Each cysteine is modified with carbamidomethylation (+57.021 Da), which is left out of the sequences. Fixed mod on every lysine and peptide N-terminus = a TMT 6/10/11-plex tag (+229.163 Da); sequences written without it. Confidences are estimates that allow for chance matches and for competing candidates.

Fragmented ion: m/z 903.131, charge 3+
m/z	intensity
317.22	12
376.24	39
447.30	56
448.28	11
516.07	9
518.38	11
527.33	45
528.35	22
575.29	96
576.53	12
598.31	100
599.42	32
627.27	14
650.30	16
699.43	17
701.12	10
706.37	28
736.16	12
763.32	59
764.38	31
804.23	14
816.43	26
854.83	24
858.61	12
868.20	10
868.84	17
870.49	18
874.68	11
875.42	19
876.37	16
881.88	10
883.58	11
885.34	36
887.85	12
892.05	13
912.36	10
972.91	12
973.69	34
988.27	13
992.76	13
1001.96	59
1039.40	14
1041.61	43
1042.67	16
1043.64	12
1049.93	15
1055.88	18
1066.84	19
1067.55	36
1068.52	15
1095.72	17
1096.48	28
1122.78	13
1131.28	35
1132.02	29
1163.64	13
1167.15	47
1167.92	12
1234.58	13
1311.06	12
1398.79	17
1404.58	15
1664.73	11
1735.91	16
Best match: SPLAPSEGAGSDVFDGDLGMGAAK (confidence 0.99)
Modified residues: only the fixed ones; Chemical formula: C111[13C]8H189N27[15N]2O40S; Monoisotopic mass: 2706.3576 Da; Bond coverage: 15 of 23; Source protein: Receptor tyrosine-protein kinase erbB-2 (ERBB2, P04626); Observed mass: 2706.371 Da; Order taken from the database: P2-L3, P5-G8, S11-D12, D15-L18
Peak identities: y(1) +K = 376.24, y(2) +A = 447.30, y(3) +A = 518.38, y(4) +G = 575.29, y(5) +M = 706.37, y(6) +G = 763.32, y(10) = 1163.64, y(16)^2 = 870.49, y(20)^2 = 1055.88, b(1) +S = 317.22, b(3) +PL = 527.33, b(4) +A = 598.31, b(9) = 1039.40, b(10) +G = 1096.48, b(12)^2 +SD = 650.30, b(13)^2 +V = 699.43, b(18)^2 = 972.91, b(19)^2 +G = 1001.96, b(20)^2 +M = 1066.84, b(21)^2 +G = 1095.72, b(22)^2 +A = 1131.28, y(2) 13C = 448.28, b(4) 13C = 599.42, y(6) 13C = 764.38

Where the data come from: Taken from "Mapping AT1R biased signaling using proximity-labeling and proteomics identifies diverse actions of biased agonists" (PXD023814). Sample: Homo sapiens. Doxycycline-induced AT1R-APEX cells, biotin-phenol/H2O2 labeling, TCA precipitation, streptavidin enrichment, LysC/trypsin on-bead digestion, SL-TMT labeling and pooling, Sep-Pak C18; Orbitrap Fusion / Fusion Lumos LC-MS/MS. The protease here was trypsin. Fragmentation was done with CID. Low-resolution MS/MS; allow 0.5 m/z on fragment masses.